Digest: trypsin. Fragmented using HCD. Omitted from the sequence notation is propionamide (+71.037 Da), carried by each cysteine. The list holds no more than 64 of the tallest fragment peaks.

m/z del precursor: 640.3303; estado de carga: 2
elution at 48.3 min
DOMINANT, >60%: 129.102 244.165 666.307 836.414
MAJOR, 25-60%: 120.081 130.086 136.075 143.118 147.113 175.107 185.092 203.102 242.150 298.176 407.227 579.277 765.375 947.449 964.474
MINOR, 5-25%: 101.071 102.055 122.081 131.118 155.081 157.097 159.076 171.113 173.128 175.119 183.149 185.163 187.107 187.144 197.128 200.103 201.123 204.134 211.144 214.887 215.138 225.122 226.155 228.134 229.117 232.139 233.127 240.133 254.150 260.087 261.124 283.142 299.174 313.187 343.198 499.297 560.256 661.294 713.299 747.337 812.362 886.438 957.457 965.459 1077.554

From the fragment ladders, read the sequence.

The neutral mass calculated from the precursor m/z 640.3303 and charge 2+ is 1278.646 Da.

In the y series, reading runs from the C-terminus and begins at water plus a proton (19.018):
y1 147.113: +128.095 = K
y2 244.165: +97.052 = P
y3 407.227: +163.062 = Y
y5 579.277: +172.050 = tentatively D + G, order unknown
y6 666.307: +87.030 = S
y7 765.375: +99.068 = V
y8 836.414: +71.039 = A
y9 964.474: +128.060 = Q
y10 1077.554: +113.080 = L/I
Gap from the last y ion to MH+: 202.10 = a gap consistent with T + T

So far the sequence reads [202.10 Da]LQAVS[172.050 Da]YPK, with masses in place of the unread parts. I and L are not distinguished.

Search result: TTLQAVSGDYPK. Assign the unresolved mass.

TT accounts for the 202.10 gap (calc. 202.095).
GD accounts for the 172.050 gap (calc. 172.048).
The peptide's calculated mass is 1278.646 Da.

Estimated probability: 0.99
Peaks accounted for:
- imm. Q, 101.07
- y1-H2O+, 129.10
- y1-NH3+, 130.09
- imm. Y, 136.08
- internal AV-CO, 143.12
- y1+, 147.11
- internal AV, 171.11
- a2+, 175.11
- b2-H2O+, 185.09
- internal VS, 187.11
- internal TL-CO, 187.14
- internal TL-H2O, 197.13
- internal QA, 200.10
- b2+, 203.10
- internal TL, 215.14
- y2-H2O+, 226.16
- internal YP-CO, 233.13
- internal LQ, 242.15
- y2+, 244.17
- internal SGD, 260.09
- internal YP, 261.12
- b3-H2O+, 298.18
- internal LQA, 313.19
- internal TLQ, 343.20
- y3+, 407.23
- y5+, 579.28
- y6+, 666.31
- y7+, 765.38
- y8+, 836.41
- y9-NH3+, 947.45
- y9+, 964.47
- y10+, 1077.55